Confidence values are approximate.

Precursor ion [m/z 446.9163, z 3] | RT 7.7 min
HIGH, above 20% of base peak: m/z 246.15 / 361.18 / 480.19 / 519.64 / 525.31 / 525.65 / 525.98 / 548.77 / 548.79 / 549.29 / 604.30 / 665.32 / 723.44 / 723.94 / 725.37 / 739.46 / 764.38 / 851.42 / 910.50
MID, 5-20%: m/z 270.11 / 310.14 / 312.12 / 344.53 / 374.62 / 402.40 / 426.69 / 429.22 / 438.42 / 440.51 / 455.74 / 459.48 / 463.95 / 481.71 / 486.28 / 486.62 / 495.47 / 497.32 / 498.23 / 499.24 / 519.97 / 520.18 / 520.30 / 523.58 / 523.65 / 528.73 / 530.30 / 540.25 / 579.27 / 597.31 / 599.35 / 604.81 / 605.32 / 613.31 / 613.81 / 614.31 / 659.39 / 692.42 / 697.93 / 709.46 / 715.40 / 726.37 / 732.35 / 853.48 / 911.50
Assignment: LESVGKGAVHDVK [very high]
Precursor error: -2.4 ppm; Specificity: one end was not made by the enzyme
Peaks accounted for: y9 910.50, y7 725.37, y11++ 548.79, y4-H2O 480.19, y2 246.15, y3 361.18, y5 597.31, y12++ 613.31, b3-H2O 312.12, y9++ 455.74, y4 498.23, y7 isotope 726.37, b4 429.22, b5 486.28, y9 isotope 911.50, y8 853.48, y5-H2O 579.27

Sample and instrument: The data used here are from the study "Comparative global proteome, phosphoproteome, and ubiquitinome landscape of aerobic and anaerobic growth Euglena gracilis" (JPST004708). The sample comes from Euglena gracilis. The sample: strain: NIES-48; material: cells; treatment: aerobic; medium: nitrogen-free modified Cramer-Myers medium pH 3.5; extract: K-epsilon-GG ubiquitin remnant peptide enrichment; method: timsTOF HT, 60 min gradient, DDA. The digesting enzyme was trypsin. Low-resolution MS/MS; allow 0.5 m/z on fragment masses.